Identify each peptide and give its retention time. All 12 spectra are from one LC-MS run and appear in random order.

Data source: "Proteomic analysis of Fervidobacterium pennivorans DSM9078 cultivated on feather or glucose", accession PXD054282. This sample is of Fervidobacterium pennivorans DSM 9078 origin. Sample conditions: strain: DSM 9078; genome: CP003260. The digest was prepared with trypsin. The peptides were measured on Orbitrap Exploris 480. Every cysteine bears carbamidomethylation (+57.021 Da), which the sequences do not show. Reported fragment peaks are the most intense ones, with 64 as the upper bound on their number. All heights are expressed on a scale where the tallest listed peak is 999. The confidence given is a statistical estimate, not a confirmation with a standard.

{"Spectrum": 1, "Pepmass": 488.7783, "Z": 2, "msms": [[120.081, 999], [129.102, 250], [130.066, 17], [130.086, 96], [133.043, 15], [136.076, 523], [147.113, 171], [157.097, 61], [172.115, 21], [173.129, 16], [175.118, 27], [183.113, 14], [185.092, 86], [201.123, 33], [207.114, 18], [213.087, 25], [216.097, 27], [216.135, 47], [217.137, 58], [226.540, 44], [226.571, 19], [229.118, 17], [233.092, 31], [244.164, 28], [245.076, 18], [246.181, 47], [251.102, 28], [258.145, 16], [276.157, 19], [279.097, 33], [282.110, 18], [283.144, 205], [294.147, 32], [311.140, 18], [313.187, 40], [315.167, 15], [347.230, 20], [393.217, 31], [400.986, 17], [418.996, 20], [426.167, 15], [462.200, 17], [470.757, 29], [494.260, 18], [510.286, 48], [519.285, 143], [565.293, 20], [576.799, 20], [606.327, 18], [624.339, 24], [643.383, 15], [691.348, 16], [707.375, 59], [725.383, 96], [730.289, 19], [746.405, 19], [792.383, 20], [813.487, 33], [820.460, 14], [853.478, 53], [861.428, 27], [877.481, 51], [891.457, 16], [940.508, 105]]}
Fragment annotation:
m/z 129.102: a2
m/z 130.086: y1-17
m/z 147.113: y1
m/z 157.097: b2
m/z 294.147: y2
m/z 393.217: y3
m/z 606.327: y5
m/z 707.375: y6
m/z 813.487: y8-64
m/z 820.460: y7
m/z 877.481: y8
Candidate: VGLTNVVM(+15.99)K
Confidence in the match: very high, 99%
Looks chimeric with: FYDPSKTNYTVK (3+, m/z 488.24): y2 246.181, b2 311.140, y3 347.230, b3 426.167, y5 624.339, y6 725.383, y7 853.478, y8 940.508
RT (min): 38.0

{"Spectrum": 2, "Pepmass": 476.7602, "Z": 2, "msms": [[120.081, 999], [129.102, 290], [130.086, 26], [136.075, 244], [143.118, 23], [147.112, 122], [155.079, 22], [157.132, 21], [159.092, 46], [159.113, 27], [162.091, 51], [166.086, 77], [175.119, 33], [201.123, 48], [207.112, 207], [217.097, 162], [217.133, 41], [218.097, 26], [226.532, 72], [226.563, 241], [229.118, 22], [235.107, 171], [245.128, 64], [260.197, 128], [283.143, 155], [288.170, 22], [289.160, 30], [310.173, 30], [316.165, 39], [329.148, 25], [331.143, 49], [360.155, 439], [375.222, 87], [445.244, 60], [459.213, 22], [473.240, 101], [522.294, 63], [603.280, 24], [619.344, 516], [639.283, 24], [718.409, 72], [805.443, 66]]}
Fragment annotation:
m/z 120.081: imm. F
m/z 129.102: y1-18
m/z 130.086: y1-17
m/z 147.112: y1
m/z 201.123: int. DL-28
m/z 207.112: a2
m/z 217.097: b2-18
m/z 217.133: int. PF-28
m/z 229.118: int. DL
m/z 235.107: b2
m/z 245.128: int. PF
m/z 260.197: y2
m/z 310.173: y5^2
m/z 316.165: b3-18
m/z 360.155: int. PFD
m/z 375.222: y3
m/z 473.240: int. PFDL
m/z 522.294: y4
m/z 619.344: y5
m/z 718.409: y6
m/z 805.443: y7
Candidate: FSVPFDLK
Confidence in the match: very high, 99%
RT (min): 77.9

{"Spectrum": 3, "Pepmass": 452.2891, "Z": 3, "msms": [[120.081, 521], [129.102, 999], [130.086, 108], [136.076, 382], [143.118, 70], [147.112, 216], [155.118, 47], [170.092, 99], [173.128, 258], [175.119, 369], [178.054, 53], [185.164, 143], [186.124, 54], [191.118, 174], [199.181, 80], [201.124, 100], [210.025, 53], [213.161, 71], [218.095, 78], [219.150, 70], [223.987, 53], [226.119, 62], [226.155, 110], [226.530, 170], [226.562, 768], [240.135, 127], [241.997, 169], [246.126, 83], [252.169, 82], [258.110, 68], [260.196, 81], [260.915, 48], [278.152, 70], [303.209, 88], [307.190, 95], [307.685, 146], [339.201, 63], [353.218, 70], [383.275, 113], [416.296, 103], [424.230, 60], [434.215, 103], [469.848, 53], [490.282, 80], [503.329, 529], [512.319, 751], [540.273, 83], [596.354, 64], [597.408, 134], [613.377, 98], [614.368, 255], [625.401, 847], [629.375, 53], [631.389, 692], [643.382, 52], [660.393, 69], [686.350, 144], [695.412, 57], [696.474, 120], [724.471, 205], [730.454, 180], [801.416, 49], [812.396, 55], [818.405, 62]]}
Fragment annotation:
m/z 173.128: int. SL-28
m/z 175.119: y1
m/z 185.164: int. LV-28
m/z 201.124: int. SL
m/z 213.161: int. LV
m/z 252.169: y4^2
m/z 303.209: y2
m/z 307.190: y5-18^2
m/z 307.685: y5-17^2
m/z 383.275: b3
m/z 416.296: y3
m/z 503.329: y4
m/z 512.319: b4
m/z 597.408: a5
m/z 613.377: y5-18
m/z 614.368: y5-17
m/z 625.401: b5
m/z 631.389: y5
m/z 696.474: a6
m/z 724.471: b6
m/z 730.454: y6
Candidate: RIIELVQSLKR
Confidence in the match: very high, 99%
RT (min): 45.6

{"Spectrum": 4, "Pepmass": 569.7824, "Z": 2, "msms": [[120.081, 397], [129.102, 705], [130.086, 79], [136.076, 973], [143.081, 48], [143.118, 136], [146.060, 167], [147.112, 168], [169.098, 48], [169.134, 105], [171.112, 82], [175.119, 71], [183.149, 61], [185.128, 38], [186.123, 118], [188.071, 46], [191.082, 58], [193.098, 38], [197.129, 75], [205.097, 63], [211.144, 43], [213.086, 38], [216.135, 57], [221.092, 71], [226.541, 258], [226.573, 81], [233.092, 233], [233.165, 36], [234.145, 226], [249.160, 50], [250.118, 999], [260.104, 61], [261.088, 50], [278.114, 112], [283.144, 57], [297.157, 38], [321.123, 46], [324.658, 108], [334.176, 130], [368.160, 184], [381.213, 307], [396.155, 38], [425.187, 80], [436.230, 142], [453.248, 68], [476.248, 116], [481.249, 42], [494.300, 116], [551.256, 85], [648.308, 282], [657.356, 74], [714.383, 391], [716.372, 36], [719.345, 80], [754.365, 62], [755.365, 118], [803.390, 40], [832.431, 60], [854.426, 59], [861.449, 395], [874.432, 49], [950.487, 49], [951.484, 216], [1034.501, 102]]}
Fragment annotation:
m/z 120.081: imm. F
m/z 129.102: y1-18
m/z 130.086: y1-17
m/z 136.076: imm. Y
m/z 147.112: y1
m/z 193.098: int. GY-28
m/z 205.097: int. FG
m/z 216.135: y2-18
m/z 221.092: int. GY
m/z 234.145: y2
m/z 250.118: a2
m/z 260.104: b2-18
m/z 261.088: b2-17
m/z 278.114: b2
m/z 334.176: int. GYL
m/z 368.160: int. YFG
m/z 381.213: y3
m/z 425.187: b3
m/z 494.300: y4
m/z 657.356: y5
m/z 714.383: y6
m/z 861.449: y7
Candidate: NYFGYLFSK
Confidence in the match: very high, 99%
RT (min): 81.4

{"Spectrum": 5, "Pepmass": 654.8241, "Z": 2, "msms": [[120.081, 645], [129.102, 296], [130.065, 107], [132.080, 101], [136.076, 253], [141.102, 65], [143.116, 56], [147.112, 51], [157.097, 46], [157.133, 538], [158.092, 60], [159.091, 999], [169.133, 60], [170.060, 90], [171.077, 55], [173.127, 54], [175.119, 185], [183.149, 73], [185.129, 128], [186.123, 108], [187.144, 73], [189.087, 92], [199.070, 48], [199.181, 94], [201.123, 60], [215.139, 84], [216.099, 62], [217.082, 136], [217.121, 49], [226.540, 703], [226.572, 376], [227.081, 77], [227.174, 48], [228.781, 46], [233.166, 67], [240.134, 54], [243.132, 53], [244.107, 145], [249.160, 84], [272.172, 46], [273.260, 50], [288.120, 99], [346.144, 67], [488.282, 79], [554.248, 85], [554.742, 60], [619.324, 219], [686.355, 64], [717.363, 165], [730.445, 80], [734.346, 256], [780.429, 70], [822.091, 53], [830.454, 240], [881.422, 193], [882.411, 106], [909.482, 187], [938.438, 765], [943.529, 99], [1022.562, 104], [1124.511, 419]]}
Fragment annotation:
m/z 120.081: imm. F
m/z 157.133: a2
m/z 158.092: y1-17
m/z 159.091: imm. W
m/z 175.119: y1
m/z 185.129: b2
m/z 215.139: int. EI-28
m/z 243.132: int. EI
m/z 244.107: int. WG
m/z 488.282: y4
m/z 554.248: y9-17^2
m/z 619.324: y5
m/z 734.346: y6
m/z 881.422: y7
m/z 938.438: y8
m/z 1124.511: y9
Candidate: AIWGFDMEIAR
Confidence in the match: very high, 99%
RT (min): 90.7

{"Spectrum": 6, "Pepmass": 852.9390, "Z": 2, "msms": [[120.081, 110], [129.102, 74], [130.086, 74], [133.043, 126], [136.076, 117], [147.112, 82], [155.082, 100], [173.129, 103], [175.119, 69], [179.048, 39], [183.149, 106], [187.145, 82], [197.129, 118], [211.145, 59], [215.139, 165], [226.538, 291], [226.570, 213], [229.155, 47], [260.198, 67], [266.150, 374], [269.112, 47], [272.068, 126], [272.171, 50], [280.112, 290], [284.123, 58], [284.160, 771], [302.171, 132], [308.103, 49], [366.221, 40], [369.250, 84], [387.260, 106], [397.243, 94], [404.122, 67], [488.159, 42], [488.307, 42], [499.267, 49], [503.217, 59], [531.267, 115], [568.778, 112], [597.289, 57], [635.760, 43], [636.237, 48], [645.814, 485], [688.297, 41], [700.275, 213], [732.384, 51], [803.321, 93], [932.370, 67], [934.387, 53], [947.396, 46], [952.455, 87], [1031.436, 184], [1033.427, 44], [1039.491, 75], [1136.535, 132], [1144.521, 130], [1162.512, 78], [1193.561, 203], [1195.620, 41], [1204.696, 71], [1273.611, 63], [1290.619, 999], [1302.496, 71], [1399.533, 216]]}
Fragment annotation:
m/z 129.102: y1-18
m/z 130.086: y1-17
m/z 136.076: imm. Y
m/z 147.112: y1
m/z 155.082: int. PG
m/z 183.149: int. IP-28
m/z 187.145: a2
m/z 197.129: b2-18
m/z 211.145: int. IP
m/z 215.139: b2
m/z 260.198: y2
m/z 284.160: b3-18
m/z 302.171: b3
m/z 397.243: b4-18
m/z 488.307: y4
m/z 568.778: y10^2
m/z 597.289: y11^2
m/z 645.814: y12^2
m/z 732.384: y6
m/z 952.455: y8
m/z 1039.491: y9
m/z 1136.535: y10
m/z 1193.561: y11
m/z 1290.619: y12
Candidate: LTSIPGPSGYEDEVLK
Confidence in the match: very high, 99%
RT (min): 68.5

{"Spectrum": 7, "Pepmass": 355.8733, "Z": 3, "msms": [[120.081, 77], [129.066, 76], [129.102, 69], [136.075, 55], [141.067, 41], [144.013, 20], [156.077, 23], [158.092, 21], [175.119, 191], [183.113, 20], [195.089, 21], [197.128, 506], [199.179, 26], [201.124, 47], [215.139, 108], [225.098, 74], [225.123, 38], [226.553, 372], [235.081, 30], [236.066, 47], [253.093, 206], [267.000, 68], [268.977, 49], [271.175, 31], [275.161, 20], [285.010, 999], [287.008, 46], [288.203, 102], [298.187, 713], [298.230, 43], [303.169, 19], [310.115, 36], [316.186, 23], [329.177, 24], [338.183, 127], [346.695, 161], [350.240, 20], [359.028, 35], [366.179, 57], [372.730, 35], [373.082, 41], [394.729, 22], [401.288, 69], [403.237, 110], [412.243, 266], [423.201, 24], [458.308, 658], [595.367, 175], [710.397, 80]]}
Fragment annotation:
m/z 158.092: y1-17
m/z 175.119: y1
m/z 195.089: int. HG
m/z 215.139: a2
m/z 225.098: int. DH-28
m/z 225.123: b2-18
m/z 253.093: int. DH
m/z 271.175: y2-17
m/z 288.203: y2
m/z 298.187: y5^2
m/z 310.115: int. DHG
m/z 346.695: y6-18^2
m/z 366.179: int. LDH
m/z 401.288: y3
m/z 403.237: y7-18^2
m/z 412.243: y7^2
m/z 423.201: int. LDHG
m/z 458.308: y4
m/z 595.367: y5
m/z 710.397: y6
Candidate: ELLDHGILR
Confidence in the match: very high, 99%
RT (min): 49.1

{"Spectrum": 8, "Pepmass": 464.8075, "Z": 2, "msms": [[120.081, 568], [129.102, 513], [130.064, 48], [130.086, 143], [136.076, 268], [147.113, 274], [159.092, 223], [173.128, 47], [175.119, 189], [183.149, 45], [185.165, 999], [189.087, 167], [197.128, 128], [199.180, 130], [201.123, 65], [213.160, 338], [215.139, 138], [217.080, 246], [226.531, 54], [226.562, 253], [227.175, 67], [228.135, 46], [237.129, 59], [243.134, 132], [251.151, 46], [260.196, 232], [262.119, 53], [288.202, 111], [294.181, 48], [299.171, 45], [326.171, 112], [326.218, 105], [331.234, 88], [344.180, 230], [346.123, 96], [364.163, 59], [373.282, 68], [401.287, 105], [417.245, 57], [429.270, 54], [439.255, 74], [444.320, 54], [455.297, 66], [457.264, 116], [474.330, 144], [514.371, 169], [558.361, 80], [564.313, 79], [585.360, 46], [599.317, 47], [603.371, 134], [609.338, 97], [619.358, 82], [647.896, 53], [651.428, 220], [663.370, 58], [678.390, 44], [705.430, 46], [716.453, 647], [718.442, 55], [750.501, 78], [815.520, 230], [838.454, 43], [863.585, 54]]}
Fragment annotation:
m/z 129.102: y1-18
m/z 130.086: y1-17
m/z 147.113: y1
m/z 185.165: a2
m/z 213.160: b2
m/z 260.196: y2
m/z 326.171: int. LET-18
m/z 344.180: int. LET
m/z 373.282: y3
m/z 457.264: int. LETL
m/z 474.330: y4
m/z 585.360: y5-18
m/z 603.371: y5
m/z 716.453: y6
m/z 815.520: y7
Candidate: IVLETLLK
Confidence in the match: very high, 99%
RT (min): 73.3

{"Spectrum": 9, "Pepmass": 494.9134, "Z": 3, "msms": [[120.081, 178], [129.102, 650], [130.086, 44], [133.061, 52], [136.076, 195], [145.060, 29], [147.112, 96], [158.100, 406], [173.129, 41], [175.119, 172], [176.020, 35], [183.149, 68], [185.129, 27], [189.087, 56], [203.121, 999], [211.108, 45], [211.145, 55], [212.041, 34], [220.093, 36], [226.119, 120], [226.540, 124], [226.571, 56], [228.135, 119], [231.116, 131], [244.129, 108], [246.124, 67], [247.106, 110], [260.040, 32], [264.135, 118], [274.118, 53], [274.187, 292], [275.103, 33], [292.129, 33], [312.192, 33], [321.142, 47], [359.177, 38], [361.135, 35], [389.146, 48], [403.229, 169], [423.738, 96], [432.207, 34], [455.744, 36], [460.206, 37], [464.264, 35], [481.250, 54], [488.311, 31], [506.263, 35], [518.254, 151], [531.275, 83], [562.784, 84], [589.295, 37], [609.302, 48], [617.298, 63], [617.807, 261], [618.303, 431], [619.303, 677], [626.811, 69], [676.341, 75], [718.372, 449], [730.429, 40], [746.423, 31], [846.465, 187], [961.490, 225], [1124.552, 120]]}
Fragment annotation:
m/z 136.076: imm. Y
m/z 175.119: y1
m/z 203.121: a2
m/z 228.135: int. VQ
m/z 231.116: b2
m/z 244.129: int. DK
m/z 264.135: int. QY-28
m/z 274.187: y2
m/z 292.129: int. QY
m/z 359.177: b3
m/z 403.229: y3
m/z 423.738: y7^2
m/z 481.250: y8^2
m/z 506.263: int. YDKV
m/z 518.254: y4
m/z 562.784: y9^2
m/z 617.807: y10-18^2
m/z 618.303: y10-17^2
m/z 619.303: y5
m/z 626.811: y10^2
m/z 676.341: y11^2
m/z 718.372: y6
m/z 846.465: y7
m/z 961.490: y8
m/z 1124.552: y9
Candidate: MVQYDKVTDEVR
Confidence in the match: very high, 99%
RT (min): 37.7

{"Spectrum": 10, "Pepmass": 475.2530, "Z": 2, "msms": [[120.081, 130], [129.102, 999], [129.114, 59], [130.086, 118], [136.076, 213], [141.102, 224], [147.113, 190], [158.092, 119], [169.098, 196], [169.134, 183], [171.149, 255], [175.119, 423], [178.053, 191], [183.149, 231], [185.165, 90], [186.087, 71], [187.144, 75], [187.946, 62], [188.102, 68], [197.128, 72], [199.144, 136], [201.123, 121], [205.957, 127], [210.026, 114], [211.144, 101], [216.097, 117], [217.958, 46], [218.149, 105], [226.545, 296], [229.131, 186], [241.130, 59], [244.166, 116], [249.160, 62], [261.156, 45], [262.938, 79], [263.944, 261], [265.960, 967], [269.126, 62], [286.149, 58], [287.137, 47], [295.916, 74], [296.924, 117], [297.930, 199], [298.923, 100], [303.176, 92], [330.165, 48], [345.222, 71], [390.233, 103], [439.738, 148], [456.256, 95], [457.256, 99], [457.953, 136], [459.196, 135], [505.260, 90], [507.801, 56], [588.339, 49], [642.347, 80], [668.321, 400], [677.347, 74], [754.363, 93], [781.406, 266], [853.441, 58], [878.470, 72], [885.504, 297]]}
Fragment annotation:
m/z 129.102: y1-18
m/z 130.086: y1-17
m/z 136.076: imm. Y
m/z 141.102: a2
m/z 147.113: y1
m/z 169.098: b2
m/z 201.123: y2-17
m/z 218.149: y2
m/z 390.233: y4
m/z 439.738: y8^2
m/z 505.260: y5
m/z 668.321: y6
m/z 781.406: y7
Candidate: APLYDTAAK
Confidence in the match: very high, 99%
RT (min): 26.6

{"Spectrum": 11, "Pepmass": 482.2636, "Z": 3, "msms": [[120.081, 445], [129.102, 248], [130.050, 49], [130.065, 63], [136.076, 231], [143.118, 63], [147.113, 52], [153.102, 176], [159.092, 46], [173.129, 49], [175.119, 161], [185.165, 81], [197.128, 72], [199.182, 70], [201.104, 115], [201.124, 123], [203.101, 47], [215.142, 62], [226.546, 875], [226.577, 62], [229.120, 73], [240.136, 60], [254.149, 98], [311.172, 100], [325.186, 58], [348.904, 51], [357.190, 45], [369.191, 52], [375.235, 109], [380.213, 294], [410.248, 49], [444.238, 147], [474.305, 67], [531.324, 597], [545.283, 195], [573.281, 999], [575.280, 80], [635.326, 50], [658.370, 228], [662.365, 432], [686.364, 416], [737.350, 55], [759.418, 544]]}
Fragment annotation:
m/z 173.129: int. VT-28
m/z 175.119: y1
m/z 201.124: int. VT
m/z 229.120: int. VE
m/z 375.235: y3
m/z 380.213: y7^2
m/z 444.238: b4
m/z 474.305: y4
m/z 531.324: y5
m/z 545.283: a5
m/z 573.281: b5
m/z 658.370: a6
m/z 662.365: y6
m/z 686.364: b6
m/z 759.418: y7
Candidate: RGMVELPMGVTVR
Confidence in the match: very high, 99%
RT (min): 61.9

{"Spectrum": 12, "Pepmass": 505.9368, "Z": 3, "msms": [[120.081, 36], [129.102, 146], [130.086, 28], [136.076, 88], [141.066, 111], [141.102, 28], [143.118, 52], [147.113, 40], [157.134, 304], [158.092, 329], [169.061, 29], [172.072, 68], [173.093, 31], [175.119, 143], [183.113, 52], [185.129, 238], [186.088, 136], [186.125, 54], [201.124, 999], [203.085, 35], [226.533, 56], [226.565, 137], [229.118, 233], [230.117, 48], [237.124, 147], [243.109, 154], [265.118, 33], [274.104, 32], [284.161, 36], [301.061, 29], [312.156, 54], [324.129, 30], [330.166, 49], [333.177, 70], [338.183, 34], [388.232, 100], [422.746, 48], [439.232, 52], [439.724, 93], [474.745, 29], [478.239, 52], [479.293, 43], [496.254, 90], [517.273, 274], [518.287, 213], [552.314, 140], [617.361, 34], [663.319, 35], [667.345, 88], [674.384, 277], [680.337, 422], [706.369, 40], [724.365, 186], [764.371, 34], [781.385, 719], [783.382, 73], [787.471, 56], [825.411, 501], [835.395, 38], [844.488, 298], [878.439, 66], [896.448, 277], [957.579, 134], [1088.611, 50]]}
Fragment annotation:
m/z 129.102: y1-18
m/z 130.086: y1-17
m/z 147.113: y1
m/z 158.092: a2
m/z 169.061: b2-17
m/z 186.088: b2
m/z 243.109: b3
m/z 333.177: y3
m/z 422.746: y9^2
m/z 479.293: y10^2
m/z 518.287: y5
m/z 617.361: y6
m/z 674.384: y7
m/z 787.471: y8
m/z 844.488: y9
m/z 957.579: y10
m/z 1088.611: y11
Candidate: NAGNAMLGIGVGKGEK
Confidence in the match: very high, 99%
RT (min): 38.1